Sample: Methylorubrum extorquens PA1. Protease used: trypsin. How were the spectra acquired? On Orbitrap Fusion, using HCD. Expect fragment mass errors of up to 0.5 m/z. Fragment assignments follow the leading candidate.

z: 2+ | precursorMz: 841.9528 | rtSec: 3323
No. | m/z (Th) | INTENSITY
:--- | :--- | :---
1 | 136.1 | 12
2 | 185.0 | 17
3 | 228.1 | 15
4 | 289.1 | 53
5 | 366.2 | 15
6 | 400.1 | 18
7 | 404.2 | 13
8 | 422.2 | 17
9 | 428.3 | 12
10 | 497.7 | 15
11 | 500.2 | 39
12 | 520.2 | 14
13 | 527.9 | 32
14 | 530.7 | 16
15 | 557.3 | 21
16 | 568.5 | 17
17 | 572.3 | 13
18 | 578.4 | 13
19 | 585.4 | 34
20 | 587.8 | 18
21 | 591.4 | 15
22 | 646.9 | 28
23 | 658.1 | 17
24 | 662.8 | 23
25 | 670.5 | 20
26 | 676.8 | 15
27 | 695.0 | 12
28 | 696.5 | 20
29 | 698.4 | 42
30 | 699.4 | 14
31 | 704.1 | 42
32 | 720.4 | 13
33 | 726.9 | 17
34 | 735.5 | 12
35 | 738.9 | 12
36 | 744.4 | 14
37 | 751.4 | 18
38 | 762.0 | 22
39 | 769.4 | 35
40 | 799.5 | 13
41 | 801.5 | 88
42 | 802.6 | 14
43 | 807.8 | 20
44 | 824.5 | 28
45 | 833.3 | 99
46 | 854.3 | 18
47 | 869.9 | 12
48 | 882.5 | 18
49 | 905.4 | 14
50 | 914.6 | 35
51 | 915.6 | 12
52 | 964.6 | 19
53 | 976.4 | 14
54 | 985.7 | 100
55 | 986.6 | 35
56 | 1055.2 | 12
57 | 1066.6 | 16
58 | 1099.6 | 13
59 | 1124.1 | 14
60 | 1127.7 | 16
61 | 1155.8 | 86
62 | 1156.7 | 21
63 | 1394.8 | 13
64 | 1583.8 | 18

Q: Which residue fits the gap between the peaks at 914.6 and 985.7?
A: A residue mass of 71.0, that of alanine (A), matches the observed gap of 71.1.

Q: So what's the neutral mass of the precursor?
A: 1681.891 Da; that is (m/z − 1.00728) times 2.

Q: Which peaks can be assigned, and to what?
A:
289.1 y(3)
404.2 y(4)
557.3 a(6)
578.4 y(13) 2+
585.4 b(6)
646.9 y(14) 2+
670.5 a(7) or y(7)-NH3
698.4 b(7)
699.4 b(7) isotope
704.1 y(16) 2+
744.4 y(8)
751.4 b(8)-H2O
769.4 b(8)
801.5 y(9)
802.6 y(9) isotope
833.3 parent-H2O 2+
882.5 b(9)
914.6 y(10)
915.6 y(10) isotope
985.7 y(11)
986.6 y(11) isotope
1155.8 y(13)
1156.7 y(13) isotope
1394.8 b(15)

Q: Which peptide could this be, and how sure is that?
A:
- YLGGHGIAIGGAIVDGGR - near certain, 99%

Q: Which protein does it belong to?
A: PLP-dependent transferase (KEC54_18340, A0AAX3WCR2), residues 212 to 229; number of other genes with the same peptide: 2.

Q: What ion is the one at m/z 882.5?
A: The signal at m/z 882.5 is annotated b(9): the first 9 residues (YLGGHGIAI), charge 1+.